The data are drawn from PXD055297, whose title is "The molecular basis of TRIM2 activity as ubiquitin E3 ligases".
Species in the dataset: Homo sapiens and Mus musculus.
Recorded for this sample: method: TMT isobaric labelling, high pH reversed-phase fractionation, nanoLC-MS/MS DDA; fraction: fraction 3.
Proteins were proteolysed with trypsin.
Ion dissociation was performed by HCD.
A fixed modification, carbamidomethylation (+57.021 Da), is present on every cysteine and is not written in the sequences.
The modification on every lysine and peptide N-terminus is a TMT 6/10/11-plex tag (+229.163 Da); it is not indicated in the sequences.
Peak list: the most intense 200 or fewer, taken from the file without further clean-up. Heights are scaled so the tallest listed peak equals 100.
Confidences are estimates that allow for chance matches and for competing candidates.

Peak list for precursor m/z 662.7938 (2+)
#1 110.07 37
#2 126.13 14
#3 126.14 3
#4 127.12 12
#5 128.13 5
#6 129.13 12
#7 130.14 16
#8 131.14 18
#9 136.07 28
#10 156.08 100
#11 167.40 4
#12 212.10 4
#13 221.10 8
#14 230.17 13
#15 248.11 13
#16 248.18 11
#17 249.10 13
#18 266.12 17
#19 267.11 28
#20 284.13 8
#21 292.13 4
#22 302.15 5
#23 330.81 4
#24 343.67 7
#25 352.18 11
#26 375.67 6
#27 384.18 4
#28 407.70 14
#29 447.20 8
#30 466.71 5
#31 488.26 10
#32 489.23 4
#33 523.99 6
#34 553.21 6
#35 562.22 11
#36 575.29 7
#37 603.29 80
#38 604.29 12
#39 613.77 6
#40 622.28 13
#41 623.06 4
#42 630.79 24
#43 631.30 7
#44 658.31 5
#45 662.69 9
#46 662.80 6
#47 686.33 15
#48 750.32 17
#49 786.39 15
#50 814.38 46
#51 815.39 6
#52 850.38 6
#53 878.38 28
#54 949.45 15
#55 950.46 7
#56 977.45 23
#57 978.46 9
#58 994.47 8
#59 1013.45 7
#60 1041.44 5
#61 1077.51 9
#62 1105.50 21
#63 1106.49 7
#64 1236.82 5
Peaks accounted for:
  156.08 y1+
  284.13 y2+
  447.20 y3+
  488.26 b3+
  603.29 b4+
  750.32 b5+
  878.38 b6+
  1041.44 b7+
  266.12 y2-H2O+
  267.11 y2-NH3+
  686.33 b5-CH4SO+
  814.38 b6-CH4SO+
  977.45 b7-CH4SO+
  1105.50 b8-CH4SO+
  575.29 a4+
  850.38 a6+
  1013.45 a7+
  630.79 p-CH4SO++
  292.13 internal-QY
  110.07 imm H
  136.07 imm Y
  230.17 cleaved tag
  126.13 tag reporter
  126.14 tag reporter
  127.12 tag reporter
  128.13 tag reporter
  129.13 tag reporter
  130.14 tag reporter
  131.14 tag reporter
  604.29 b4+ iso1
  631.30 p-CH4SO++ iso1
  815.39 b6-CH4SO+ iso1
Match: GSNDM[+15.9949]QYQH - near certain, 99%
Mods: oxidation on M5
Matched intensity: 72%
Bonds covered: 6 of 8
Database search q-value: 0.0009
Peptide ends: one end was not made by the enzyme
Order not shown by the fragments: G1-N3